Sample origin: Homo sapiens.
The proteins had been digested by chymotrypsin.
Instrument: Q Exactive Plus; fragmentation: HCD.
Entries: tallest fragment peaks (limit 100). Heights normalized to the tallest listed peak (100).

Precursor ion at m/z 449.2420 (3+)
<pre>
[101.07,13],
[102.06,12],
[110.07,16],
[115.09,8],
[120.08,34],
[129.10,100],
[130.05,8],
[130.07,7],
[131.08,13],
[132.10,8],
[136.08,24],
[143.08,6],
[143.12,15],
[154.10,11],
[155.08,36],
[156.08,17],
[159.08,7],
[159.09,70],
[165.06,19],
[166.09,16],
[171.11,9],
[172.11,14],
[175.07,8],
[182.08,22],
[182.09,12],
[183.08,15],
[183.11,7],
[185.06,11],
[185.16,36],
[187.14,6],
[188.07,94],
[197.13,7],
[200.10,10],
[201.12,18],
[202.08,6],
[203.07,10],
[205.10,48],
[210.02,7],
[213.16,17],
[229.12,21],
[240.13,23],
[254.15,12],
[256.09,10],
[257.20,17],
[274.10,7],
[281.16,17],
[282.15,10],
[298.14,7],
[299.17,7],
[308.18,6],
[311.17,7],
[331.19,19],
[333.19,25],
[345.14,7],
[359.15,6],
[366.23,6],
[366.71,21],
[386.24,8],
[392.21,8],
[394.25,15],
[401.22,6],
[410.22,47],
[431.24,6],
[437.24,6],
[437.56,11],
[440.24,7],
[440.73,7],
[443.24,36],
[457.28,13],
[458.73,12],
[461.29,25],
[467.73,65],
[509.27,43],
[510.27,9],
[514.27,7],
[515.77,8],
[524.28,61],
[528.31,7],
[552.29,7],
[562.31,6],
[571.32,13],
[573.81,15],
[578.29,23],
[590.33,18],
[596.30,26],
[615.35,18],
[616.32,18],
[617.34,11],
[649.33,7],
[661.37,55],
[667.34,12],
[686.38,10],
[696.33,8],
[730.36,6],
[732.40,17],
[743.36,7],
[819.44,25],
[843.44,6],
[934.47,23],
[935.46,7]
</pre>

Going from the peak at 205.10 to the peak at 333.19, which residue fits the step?
Observed 128.09, residue mass 128.09, matched to lysine (K).

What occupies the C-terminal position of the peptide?
Tryptophan, symbol W.

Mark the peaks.
y1 205.10
y2 333.19
y3 461.29
y4 590.33
y5 661.37
y5(2+) 331.19
y6 732.40
y6(2+) 366.71
y7 819.44
y7(2+) 410.22
y8 934.47
y8(2+) 467.73
y9(2+) 524.28
y10(2+) 573.81
b2 200.10
b3 299.17
b11(2+) 571.32
y7-H2O(2+) 401.22
y8-H2O(2+) 458.73
b2-H2O 182.09
b2-NH3 183.08
b3-H2O 281.16
b3-NH3 282.15
b4-H2O 394.25
b5-H2O 509.27
b6-H2O 596.30
b7-H2O 667.34
b11-H2O(2+) 562.31
a1 101.07
a2 172.11
p-H2O(3+) 443.24
AA-CO internal 115.09
SA-CO internal 131.08
AA internal 143.08
AV-CO internal 143.12
SA internal 159.08
AV internal 171.11
DS-CO internal 175.07
DS-H2O internal 185.06
VL-CO internal 185.16
LD-CO internal 201.12
DS internal 203.07
VL internal 213.16
LD internal 229.12
DSA-H2O internal 256.09
KK internal 257.20
DSA internal 274.10
DSAA internal 345.14
SAAE internal 359.15
EKK internal 386.24
AEKK internal 457.28
E immonium 102.06
W immonium 159.09

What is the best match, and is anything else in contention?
{"QAVLDSAAEKKW": "99%"}

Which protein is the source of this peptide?
Glutamate receptor 2 (GRIA2, P42262), residues 162 to 173.

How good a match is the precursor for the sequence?
m/z calculated: 449.2419. Resulting error: +0.3 ppm.

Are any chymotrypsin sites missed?
n = 1; after L4.